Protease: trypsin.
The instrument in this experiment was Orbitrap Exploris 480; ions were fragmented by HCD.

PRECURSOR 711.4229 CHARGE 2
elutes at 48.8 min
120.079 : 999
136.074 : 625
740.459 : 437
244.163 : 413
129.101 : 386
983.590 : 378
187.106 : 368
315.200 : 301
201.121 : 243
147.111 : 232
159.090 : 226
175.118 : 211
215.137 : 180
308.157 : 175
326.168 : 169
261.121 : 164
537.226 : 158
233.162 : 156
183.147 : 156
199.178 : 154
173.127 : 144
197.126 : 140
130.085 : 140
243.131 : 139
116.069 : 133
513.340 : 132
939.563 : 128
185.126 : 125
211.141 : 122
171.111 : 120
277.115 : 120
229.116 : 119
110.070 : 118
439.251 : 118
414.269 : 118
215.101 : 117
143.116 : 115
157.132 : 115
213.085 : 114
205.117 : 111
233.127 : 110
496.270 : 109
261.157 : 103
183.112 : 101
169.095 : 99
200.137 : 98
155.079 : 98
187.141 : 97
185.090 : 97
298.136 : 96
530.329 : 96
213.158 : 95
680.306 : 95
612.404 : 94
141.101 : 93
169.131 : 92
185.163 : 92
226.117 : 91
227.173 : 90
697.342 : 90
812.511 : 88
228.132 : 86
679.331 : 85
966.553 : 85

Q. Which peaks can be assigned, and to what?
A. 244.163 y2, 129.101 y1-H2O, 983.590 y10, 315.200 y3, 147.111 y1, 308.157 b3-H2O, 326.168 b3, 130.085 y1-NH3, 513.340 y5, 439.251 b4, 414.269 y4, 213.085 b2, 496.270 b5, 185.090 a2, 612.404 y6, 697.342 b7, 812.511 y8, 679.331 b7-H2O, 966.553 y10-NH3

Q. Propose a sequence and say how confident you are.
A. (-17.03)-QTLLGNSLVVVAPK - high

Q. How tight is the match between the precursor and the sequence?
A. The deviation from the calculated m/z of 711.4218 is +1.6 ppm.